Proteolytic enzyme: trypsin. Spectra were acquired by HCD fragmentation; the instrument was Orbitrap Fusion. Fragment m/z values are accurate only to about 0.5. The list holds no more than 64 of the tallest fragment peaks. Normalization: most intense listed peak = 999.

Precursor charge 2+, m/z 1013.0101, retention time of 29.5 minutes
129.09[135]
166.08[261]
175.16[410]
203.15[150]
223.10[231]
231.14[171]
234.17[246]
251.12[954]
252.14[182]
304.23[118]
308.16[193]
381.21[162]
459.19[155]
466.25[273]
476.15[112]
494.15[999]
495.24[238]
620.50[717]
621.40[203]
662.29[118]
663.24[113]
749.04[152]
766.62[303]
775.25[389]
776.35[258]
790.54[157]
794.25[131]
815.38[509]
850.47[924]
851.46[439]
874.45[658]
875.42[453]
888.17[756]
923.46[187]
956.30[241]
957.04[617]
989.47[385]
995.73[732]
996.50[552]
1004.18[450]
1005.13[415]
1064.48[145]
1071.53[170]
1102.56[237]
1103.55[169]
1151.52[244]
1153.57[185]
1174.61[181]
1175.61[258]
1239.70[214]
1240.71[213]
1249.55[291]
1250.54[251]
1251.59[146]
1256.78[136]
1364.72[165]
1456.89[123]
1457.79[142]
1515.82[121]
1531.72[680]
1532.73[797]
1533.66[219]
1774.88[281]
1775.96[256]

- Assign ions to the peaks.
  175.16  y(1) +R
304.23  y(2) +E
775.25  y(8)
874.45  y(9) +V
989.47  y(10) +D
1102.56  y(11) +L
1249.55  y(12) +F
1531.72  y(15) +PAN
766.62  y(15)++
1774.88  y(18) +GGE
888.17  y(18)++
251.12  b(2) +LH
308.16  b(3) +G
494.15  b(5) +GE
662.29  b(7) +PA
776.35  b(8) +N
923.46  b(9) +F
1151.52  b(11) +LD
1364.72  b(14) +VGG
476.15  b(5)-H2O
223.10  a(2)
466.25  a(5)
1004.18  parent-H2O++
875.42  y(9) isotope
1103.55  y(11) isotope
1532.73  y(15) isotope
1775.96  y(18) isotope

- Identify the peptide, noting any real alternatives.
  LHGGEPANFLDVGGGATKER - 99%

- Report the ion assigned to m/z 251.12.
  What appears at m/z 251.12 is b(2), namely the first 2 residues (LH), charge 1+.

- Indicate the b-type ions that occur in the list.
  b2, b3, b5, b7, b8, b9, b11 and b14.